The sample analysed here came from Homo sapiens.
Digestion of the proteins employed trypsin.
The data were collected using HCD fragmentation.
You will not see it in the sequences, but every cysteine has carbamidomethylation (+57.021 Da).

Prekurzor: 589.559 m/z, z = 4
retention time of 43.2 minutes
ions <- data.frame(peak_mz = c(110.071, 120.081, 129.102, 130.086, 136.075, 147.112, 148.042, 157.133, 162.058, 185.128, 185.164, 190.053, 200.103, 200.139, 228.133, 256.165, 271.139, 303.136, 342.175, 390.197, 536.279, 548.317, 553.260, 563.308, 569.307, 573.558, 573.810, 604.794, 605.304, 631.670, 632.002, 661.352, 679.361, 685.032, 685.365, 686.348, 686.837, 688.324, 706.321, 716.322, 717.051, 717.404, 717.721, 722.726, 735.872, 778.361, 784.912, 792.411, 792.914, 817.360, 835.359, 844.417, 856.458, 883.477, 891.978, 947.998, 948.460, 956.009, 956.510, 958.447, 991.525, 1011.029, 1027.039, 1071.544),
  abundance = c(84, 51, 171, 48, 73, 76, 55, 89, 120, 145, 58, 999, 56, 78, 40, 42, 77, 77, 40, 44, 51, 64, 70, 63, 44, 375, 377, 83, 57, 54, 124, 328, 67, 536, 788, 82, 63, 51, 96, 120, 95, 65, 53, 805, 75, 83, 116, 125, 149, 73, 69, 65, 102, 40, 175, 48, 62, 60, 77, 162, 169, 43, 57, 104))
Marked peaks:
147.112 → y1 +K
390.197 → y3 +NE
553.260 → y4 +Y
716.322 → y5 +Y
844.417 → y6 +K
1071.544 → y8 +LN
536.279 → y8++
735.872 → y11++ +VYH
792.411 → y12++ +L
856.458 → y13++ +K
891.978 → y14++ +A
956.009 → y15++ +Q
991.525 → y16++ +A
661.352 → y16+++
1027.039 → y17++ +A
685.032 → y17+++
722.726 → y18+++ +I
190.053 → b1 +[Acetyl]-M[Oxidation]
303.136 → b2 +I
129.102 → y1-H2O
130.086 → y1-NH3
162.058 → a1
573.558 → precursor-CH4SO++++
157.133 → int IA-CO
185.128 → int IA
200.103 → int AQ
200.139 → int AK
228.133 → int LN
256.165 → int IAA
271.139 → int AAQ
342.175 → int AAQA
110.071 → Imm-H
136.075 → Imm-Y
573.810 → precursor-CH4SO++++ isotope
685.365 → y17+++ isotope
792.914 → y12++ isotope
956.510 → y15++ isotope
Peptide candidates: {"[Acetyl]-M[Oxidation]IAAQAKLVYHLNKYYNEK": 0.99}
Mods: acetylation on the N-terminus and oxidation on M1
Cleavages seen: 14 of 18
Taxon: Homo sapiens
Observed mass: 2354.207 Da
Order taken from the database: V9-H11, L12-N13, N17-E18